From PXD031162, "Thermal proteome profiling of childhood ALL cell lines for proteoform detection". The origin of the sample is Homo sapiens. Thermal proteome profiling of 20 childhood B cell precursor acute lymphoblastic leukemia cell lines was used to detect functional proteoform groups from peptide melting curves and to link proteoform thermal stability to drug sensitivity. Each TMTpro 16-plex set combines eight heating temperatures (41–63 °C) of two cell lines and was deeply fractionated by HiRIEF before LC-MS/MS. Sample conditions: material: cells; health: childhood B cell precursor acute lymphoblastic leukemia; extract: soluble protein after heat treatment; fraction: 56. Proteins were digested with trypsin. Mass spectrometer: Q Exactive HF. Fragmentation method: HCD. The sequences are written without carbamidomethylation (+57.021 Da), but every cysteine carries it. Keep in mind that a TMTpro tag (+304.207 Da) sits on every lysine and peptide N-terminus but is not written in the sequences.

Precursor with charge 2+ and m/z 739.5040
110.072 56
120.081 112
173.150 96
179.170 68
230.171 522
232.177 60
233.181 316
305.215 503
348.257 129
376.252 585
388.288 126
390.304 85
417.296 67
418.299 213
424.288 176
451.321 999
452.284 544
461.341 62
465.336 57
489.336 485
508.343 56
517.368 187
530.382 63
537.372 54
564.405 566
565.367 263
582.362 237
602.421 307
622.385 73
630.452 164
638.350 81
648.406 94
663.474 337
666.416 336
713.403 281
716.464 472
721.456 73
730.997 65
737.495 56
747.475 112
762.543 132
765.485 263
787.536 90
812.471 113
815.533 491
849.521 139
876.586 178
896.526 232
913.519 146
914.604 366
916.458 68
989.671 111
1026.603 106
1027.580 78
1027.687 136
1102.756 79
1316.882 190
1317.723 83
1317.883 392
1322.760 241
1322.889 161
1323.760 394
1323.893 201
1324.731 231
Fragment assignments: 451.32 y1; 564.41 y2; 663.47 y3; 762.54 y4; 876.59 y5; 989.67 y6; 1102.76 y7; 376.25 b1; 489.34 b2; 602.42 b3; 716.46 b4; 815.53 b5; 914.60 b6; 1027.69 b7; 348.26 a1; 461.34 a2; 787.54 a5; 731.00 precursor-NH3++; 305.22 tag ion
Sequence: ALLNVVLK - 0.99
Formula: C57[13C]14H126N12[15N]4O16
Error: +3.1 ppm
Matched intensity: 44%
Cleavages seen: 7 of 7
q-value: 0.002
Protein's organism: Homo sapiens
Cleavage: one end was not made by the enzyme